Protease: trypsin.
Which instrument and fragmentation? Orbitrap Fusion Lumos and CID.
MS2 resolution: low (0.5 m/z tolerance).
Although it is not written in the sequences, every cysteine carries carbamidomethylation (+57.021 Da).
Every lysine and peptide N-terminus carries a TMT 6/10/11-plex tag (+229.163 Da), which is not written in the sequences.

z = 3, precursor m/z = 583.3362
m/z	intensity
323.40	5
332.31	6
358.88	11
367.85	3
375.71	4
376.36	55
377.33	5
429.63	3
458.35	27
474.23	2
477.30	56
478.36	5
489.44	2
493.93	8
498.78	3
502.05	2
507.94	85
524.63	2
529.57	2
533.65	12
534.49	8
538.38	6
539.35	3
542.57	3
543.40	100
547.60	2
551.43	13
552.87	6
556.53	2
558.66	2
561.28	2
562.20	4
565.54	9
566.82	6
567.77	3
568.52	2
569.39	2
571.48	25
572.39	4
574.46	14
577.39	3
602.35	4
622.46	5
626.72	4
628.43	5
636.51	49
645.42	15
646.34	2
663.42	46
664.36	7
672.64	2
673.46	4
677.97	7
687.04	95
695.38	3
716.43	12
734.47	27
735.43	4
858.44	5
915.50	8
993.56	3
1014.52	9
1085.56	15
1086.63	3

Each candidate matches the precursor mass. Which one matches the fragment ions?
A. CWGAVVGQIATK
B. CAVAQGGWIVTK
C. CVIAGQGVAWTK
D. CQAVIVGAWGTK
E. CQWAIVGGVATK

C, namely CVIAGQGVAWTK. b and y ions matched in the spectrum: 3 for A, 2 for B, 14 for C, 4 for D and 2 for E.

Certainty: very high, 99%
Marked peaks: b9++ at 543.40, b11++ at 687.04, b8++ at 507.94, y2 at 477.30, y1 at 376.36, b10++ at 636.51, y3 at 663.42, y4 at 734.47, b7++ at 458.35, b9 at 1085.56, y3-H2O or a4 at 645.42, y4-H2O at 716.43, b8 at 1014.52, b7 at 915.50, y3 iso1 at 664.36, y8++ at 538.38, b6 at 858.44, y1 iso1 at 377.33, y2 iso1 at 478.36, b4 at 673.46, y4 iso1 at 735.43, b3 at 602.35, b9 iso1 at 1086.63